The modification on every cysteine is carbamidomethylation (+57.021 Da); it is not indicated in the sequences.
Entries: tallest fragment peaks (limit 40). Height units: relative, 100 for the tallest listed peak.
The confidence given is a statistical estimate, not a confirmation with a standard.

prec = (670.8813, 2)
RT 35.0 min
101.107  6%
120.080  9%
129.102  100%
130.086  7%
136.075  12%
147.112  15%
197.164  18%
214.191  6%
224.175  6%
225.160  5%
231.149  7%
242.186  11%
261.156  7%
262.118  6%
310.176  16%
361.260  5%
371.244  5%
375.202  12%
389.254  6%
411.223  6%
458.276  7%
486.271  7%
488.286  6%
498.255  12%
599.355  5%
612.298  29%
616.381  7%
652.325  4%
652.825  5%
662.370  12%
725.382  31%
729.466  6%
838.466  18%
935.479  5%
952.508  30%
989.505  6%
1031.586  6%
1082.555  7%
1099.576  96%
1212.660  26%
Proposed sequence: KIFNLINSTYK [0.99]
PTMs: none
Elemental formula: C63H101N15O17
Precursor mass error: -1.4 ppm
Bonds covered: 10 of 10
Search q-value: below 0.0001
Measured neutral mass: 1339.748 Da
Order not fixed by the main ion series: none
Marked peaks: 129.102 y1-H2O, 1099.576 y9, 725.382 y6, 952.508 y8, 612.298 y5, 1212.660 y10, 838.466 y7, 310.176 y2, 147.112 y1, 375.202 int(IFN), 662.370 parent-NH3++, 136.075 imm. Y, 498.255 y4, 242.186 b2, 120.080 imm. F, 486.271 b4-NH3, 130.086 y1-NH3, 616.381 b5, 1082.555 y9-NH3, 1031.586 b9, 214.191 a2, 262.118 int(FN), 411.223 y3, 101.107 a1, 389.254 b3, 729.466 b6, 224.175 b2-H2O, 488.286 int(IFNL), 599.355 b5-NH3, 935.479 y8-NH3, 371.244 b3-H2O, 361.260 a3, 225.160 b2-NH3

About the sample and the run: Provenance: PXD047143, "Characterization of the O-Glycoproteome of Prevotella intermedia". The sample material stems from Prevotella intermedia ATCC 25611 = DSM 20706. Sample conditions: strain: ATCC 25611. The digest was prepared with trypsin. The mass spectrometer used for acquisition was Orbitrap Fusion Lumos.